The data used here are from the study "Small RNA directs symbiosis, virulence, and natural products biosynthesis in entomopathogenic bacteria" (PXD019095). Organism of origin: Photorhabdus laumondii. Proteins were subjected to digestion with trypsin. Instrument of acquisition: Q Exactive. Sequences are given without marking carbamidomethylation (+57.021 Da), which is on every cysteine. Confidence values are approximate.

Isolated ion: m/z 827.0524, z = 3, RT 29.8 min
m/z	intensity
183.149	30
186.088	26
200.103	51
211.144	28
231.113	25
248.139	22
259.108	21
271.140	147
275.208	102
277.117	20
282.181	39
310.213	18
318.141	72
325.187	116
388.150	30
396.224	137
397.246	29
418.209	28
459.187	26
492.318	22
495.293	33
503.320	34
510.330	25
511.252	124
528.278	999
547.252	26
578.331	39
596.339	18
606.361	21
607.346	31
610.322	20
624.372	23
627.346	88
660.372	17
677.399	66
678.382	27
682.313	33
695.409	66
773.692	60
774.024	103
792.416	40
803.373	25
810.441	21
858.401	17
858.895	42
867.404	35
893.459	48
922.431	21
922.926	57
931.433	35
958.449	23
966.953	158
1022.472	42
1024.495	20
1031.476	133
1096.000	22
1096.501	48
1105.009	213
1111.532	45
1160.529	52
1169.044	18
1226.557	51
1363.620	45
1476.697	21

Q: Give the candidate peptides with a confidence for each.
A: AAQFEAQQELHDSMTSSDLDKK (confident)

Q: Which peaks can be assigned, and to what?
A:
271.140	b(3)
275.208	y(2)
418.209	b(4)
503.320	y(4)
547.252	b(5)
682.313	y(12)++
792.416	y(7)
803.373	y(14)++
858.401	y(15)-H2O++
858.895	y(15)-NH3++
867.404	y(15)++
893.459	y(8)
958.449	y(17)-NH3++
966.953	y(17)++
1022.472	y(18)-H2O++
1024.495	y(9)
1031.476	y(18)++
1096.000	y(19)-H2O++
1096.501	y(19)-NH3++
1105.009	y(19)++
1111.532	y(10)
1160.529	y(20)-NH3++
1169.044	y(20)++
1226.557	y(11)
1363.620	y(12)
1476.697	y(13)

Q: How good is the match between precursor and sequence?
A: That is an error of +0.8 ppm, since the calculated m/z is 827.0517.

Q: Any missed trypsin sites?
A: The chain stayed uncut after K21, which makes 1.